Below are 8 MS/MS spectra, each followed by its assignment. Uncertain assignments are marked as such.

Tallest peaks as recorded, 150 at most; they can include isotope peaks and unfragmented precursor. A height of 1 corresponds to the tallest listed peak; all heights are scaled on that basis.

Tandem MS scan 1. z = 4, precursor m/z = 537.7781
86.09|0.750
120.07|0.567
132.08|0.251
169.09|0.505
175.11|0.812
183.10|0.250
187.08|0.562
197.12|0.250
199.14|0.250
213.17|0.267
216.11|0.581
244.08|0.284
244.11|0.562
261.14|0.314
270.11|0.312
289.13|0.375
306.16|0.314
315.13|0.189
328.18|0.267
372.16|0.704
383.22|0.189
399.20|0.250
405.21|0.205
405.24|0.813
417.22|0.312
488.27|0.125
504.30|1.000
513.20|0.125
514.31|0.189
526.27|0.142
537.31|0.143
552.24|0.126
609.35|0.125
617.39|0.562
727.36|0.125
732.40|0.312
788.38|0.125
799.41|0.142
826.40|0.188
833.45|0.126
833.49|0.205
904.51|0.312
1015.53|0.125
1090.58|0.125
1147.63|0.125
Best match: GWQVPAFTLGGEATDIVVMR picked at isotope +1 - 0.90
Monoisotopic mass: 2146.0881 Da; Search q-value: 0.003; Order not fixed by the main ion series: G1-W2, V4-A13, M19-R20
Fragment annotation: imm L/I = 86.09 | a2 = 216.11 | b2 = 244.11 | y2-NH3 = 289.13 | y2 = 306.16 | DIV internal = 328.18 | b3 = 372.16 | y4 = 504.30 | y5 = 617.39 | y6 = 732.40 | y7 = 833.45 | y9-H2O = 1015.53

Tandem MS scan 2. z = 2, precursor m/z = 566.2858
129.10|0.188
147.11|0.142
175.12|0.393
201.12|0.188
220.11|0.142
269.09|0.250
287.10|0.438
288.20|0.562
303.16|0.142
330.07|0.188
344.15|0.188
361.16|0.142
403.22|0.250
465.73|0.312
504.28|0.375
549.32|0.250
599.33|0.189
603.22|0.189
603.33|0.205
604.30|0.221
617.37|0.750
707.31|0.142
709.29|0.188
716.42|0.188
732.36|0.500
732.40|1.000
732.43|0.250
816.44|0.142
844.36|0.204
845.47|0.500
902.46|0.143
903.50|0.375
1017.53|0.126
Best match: N(+0.98)GNIDLTDLR - 0.55; else NGN(+0.98)IDLTDLR - 0.40
Protein match: Glycine dehydrogenase (decarboxylating) (gcvP, Q8XD33)
Fragment annotation for the leading candidate: y1 = 175.12 | b3-H2O = 269.09 | b3 = 287.10 | y2 = 288.20 | y3 = 403.22 | y4 = 504.28 | y5 = 617.37 | y6 = 732.40 | b8 = 844.36 | y7 = 845.47

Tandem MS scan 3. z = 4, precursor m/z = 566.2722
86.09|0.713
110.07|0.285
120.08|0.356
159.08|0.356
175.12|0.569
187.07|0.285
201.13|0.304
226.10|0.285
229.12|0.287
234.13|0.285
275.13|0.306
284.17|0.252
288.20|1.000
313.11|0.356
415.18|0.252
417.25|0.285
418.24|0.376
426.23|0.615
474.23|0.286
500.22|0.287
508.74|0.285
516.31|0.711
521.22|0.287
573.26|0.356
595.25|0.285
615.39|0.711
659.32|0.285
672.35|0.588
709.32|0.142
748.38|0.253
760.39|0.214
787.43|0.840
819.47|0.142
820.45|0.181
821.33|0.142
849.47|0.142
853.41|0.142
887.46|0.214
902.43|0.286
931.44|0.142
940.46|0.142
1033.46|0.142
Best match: (+57.02)-LHVHDENNEC(+57.02)GIGDVVEIR - 0.45; else LH(+57.02)VHDENNEC(+57.02)GIGDVVEIR - 0.15; else LHVH(+57.02)DENNEC(+57.02)GIGDVVEIR - 0.10; else none of these - 0.30
Fragment annotation for the leading candidate: imm L/I = 86.09 | imm H = 110.07 | y1 = 175.12 | VE internal = 229.12 | y2 = 288.20 | y3 = 417.25 | b8-NH3 2+ = 500.22 | b8 2+ = 508.74 | y4 = 516.31 | b9 2+ = 573.26 | y5 = 615.39 | b5 = 659.32 | y7 = 787.43 | b7 = 902.43

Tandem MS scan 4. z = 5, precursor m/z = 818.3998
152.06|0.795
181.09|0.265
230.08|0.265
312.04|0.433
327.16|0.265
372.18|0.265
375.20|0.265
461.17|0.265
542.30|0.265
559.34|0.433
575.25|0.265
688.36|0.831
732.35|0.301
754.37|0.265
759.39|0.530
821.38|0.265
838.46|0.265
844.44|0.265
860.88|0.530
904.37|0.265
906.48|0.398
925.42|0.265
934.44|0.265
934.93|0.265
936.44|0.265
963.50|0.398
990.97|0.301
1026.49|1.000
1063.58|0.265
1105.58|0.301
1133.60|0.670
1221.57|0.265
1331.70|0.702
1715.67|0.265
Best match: AADNKKPVNSW(+3.99)TC(+57.02)EDFLAVDESFQPTAVGFAEALNNK - 0.30; else none of these - 0.70
Fragment annotation: DN internal = 230.08 | y3 = 375.20 | y5-NH3 = 542.30 | y6 = 688.36 | y7 = 759.39 | b15 2+ = 860.88 | y8 = 906.48 | b16-H2O 2+ = 925.42 | b16 2+ = 934.44 | y9 = 963.50 | b17 2+ = 990.97 | b18 2+ = 1026.49 | y11 = 1133.60 | y13 = 1331.70

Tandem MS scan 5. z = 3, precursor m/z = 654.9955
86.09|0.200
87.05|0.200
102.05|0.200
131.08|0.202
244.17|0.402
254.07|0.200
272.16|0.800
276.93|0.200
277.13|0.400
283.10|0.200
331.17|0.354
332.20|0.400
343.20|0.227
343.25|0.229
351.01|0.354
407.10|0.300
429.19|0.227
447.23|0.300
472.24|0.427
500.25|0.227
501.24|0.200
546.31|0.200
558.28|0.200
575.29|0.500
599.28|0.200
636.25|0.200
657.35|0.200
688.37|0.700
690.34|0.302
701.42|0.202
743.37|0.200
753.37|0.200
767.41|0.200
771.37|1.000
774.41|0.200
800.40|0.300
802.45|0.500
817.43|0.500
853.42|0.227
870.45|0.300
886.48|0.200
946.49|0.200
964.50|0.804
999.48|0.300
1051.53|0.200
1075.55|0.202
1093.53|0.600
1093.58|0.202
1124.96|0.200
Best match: (+57.02)-TLAEGQNVEFEIQDGQK - 0.65; else none of these - 0.35
Fragment annotation: a1 = 131.08 | a2 = 244.17 | b2 = 272.16 | y3 = 332.20 | b3 = 343.20 | y4 = 447.23 | b4 = 472.24 | y5 = 575.29 | y6 = 688.37 | b7-H2O = 753.37 | b7 = 771.37 | y7-NH3 = 800.40 | b8-NH3 = 853.42 | b8 = 870.45 | y8-H2O = 946.49 | b9 = 999.48 | y9 = 1093.53

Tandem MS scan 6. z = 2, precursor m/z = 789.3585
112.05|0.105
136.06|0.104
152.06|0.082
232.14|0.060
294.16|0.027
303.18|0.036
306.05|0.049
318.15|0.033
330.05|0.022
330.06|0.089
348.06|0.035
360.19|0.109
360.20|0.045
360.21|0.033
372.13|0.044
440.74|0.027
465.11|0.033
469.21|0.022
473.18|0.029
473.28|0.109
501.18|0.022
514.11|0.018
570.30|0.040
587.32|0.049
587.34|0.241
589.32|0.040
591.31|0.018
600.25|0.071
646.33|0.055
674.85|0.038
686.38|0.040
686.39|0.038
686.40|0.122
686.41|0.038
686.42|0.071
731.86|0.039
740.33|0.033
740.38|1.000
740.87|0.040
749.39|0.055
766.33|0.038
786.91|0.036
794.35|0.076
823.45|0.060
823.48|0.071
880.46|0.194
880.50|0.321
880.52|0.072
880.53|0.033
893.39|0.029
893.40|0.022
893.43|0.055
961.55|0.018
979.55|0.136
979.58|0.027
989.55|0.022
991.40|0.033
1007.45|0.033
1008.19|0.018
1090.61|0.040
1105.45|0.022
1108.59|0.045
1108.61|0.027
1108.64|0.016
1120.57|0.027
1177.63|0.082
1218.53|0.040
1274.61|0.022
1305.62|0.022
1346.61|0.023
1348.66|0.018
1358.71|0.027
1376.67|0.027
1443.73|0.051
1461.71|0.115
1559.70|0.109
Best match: MGNS(+79.97)EVGHVNLGAGR - 0.99
Monoisotopic mass: 1576.6817 Da; Protein match: 2,3-bisphosphoglycerate-independent phosphoglycerate mutase (gpmI, Q8XDE9); Order not fixed by the main ion series: M1-S4, G14-R15
Fragment annotation: y2 = 232.14 | VGH internal = 294.16 | y3 = 303.18 | y4 = 360.20 | b4-H3PO4 = 372.13 | y9 2+ = 440.74 | y5 = 473.28 | b5-H3PO4 = 501.18 | y6-NH3 = 570.30 | y6 = 587.32 | y12-H3PO4 2+ = 589.32 | b6-H3PO4 = 600.25 | y13-H3PO4 2+ = 646.33 | y14-H3PO4 2+ = 674.85 | y7 = 686.39 | y8 = 823.45 | y9 = 880.46 | b9-H3PO4 = 893.40 | y10 = 979.55 | b10-H3PO4 = 1007.45 | y11 = 1108.59 | y12-H3PO4 = 1177.63 | b14-H3PO4 = 1305.62 | y14-H3PO4 = 1348.66

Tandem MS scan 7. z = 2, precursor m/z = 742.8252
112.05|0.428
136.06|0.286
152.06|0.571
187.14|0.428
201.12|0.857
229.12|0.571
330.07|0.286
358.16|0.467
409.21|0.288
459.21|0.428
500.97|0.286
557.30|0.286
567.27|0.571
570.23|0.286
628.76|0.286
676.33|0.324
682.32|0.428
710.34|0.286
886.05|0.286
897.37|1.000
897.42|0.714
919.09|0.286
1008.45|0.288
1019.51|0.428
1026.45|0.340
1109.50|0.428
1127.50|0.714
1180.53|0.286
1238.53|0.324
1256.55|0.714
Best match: DLETQ(+0.98)SQDGTFDK - 0.50; else DLETQSQ(+0.98)DGTFDK - 0.20; else none of these - 0.30
Fragment annotation for the leading candidate: b2 = 229.12 | b3 = 358.16 | y3 = 409.21 | b4 = 459.21 | y5 = 567.27 | b5-H2O = 570.23 | y11 2+ = 628.76 | y9-H2O = 1008.45 | y9 = 1026.45 | y10 = 1127.50 | y11-H2O = 1238.53 | y11 = 1256.55

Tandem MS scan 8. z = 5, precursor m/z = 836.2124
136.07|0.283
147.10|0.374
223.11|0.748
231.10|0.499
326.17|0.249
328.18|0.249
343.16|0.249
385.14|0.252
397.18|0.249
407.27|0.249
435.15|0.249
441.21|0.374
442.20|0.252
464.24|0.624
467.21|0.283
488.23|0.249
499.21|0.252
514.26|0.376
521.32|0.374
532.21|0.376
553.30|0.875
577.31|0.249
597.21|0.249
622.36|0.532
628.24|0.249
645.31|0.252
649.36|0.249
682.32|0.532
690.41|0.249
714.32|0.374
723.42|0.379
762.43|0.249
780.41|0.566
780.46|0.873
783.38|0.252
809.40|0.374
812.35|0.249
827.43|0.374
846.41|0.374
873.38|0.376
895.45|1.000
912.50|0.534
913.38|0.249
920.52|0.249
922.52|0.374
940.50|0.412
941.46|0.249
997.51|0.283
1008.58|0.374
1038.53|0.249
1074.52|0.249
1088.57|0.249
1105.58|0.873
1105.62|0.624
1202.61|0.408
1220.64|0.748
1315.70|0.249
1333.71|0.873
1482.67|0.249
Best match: SYPQHTIITEESGELEGTDQDVQWVIDPLDGTTNFIK picked at isotope +1 - 0.85; else none of these - 0.15
Monoisotopic mass: 4174.9859 Da; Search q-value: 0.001; Protein match: Nus factor SuhB (suhB, P0ADG6); Order not fixed by the main ion series: S1-T6, T9-V25, P28-L29, F35-K37
Fragment annotation: a2 = 223.11 | IDP internal = 326.17 | y3 = 407.27 | y4 = 521.32 | y10 2+ = 553.30 | PQHTI internal = 577.31 | y5 = 622.36 | b6 = 714.32 | y6 = 723.42 | y7-H2O = 762.43 | y7 = 780.41 | b7-H2O = 809.40 | b7 = 827.43 | y8 = 895.45 | a8 = 912.50 | b8 = 940.50 | y10-NH3 = 1088.57 | y10 = 1105.58 | y11-H2O = 1202.61 | y11 = 1220.64 | y12-H2O = 1315.70 | y12 = 1333.71

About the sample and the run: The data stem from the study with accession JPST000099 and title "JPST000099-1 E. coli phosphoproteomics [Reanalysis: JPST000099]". Source organism: Escherichia coli. Digestion: trypsin. The measurements were made on TripleTOF 5600.